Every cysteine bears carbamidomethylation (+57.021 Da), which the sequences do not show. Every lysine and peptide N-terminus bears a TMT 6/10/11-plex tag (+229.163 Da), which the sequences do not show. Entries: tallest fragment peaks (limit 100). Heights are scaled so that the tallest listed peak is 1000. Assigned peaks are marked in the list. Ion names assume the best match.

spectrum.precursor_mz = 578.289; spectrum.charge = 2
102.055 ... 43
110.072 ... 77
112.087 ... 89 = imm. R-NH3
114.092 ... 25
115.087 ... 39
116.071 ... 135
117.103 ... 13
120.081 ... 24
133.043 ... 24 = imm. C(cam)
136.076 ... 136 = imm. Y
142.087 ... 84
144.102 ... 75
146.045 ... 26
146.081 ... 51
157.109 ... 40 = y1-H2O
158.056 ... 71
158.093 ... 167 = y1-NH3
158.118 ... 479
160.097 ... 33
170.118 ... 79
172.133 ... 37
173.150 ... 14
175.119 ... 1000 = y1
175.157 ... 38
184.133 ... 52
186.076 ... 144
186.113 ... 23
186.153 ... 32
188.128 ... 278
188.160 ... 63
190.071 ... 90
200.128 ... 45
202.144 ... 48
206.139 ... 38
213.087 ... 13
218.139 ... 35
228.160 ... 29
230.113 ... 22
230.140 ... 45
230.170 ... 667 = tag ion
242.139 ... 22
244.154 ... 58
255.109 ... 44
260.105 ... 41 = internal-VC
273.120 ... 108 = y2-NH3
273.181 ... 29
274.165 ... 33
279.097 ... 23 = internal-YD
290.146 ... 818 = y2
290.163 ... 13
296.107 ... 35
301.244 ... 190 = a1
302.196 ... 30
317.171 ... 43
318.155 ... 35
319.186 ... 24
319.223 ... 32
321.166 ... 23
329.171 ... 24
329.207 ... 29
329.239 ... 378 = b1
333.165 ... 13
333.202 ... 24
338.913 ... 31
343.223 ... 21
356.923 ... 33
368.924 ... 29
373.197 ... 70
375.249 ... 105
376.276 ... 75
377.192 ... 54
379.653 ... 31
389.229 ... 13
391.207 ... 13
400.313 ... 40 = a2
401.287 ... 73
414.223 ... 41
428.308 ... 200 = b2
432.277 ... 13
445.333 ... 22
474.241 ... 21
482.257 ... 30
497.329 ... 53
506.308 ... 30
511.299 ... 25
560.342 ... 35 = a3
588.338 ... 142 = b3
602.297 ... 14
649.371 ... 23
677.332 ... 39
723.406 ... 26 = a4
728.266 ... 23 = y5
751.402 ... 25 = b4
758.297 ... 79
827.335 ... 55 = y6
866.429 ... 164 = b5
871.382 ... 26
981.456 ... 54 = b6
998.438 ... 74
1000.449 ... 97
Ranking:
1. VVCYDDR 0.98
Modified residues: only the fixed ones
Molecular formula: C46[13C]4H79N12[15N]O16S
Matched intensity: 53%
Bonds covered: 6 of 6
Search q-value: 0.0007
Observed mass: 1154.563 Da
Order taken from the database: none

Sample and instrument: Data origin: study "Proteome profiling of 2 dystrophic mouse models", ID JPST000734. The material is from Mus musculus. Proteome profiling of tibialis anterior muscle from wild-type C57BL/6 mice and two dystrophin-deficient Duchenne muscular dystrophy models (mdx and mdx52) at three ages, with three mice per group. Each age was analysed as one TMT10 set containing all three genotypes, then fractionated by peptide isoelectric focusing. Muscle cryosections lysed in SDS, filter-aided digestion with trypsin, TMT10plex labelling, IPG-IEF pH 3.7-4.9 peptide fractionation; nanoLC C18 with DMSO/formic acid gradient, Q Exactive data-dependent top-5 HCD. Sample details: strain: C57BL/6 background; material: tibialis anterior muscle; health: mixed: healthy and Duchenne muscular dystrophy models; multiplexed genotypes: wild type, mdx, mdx52 (3 mice each); fraction: IEF fraction 29. Digestion enzyme: trypsin. Spectra were recorded on Q Exactive using HCD fragmentation.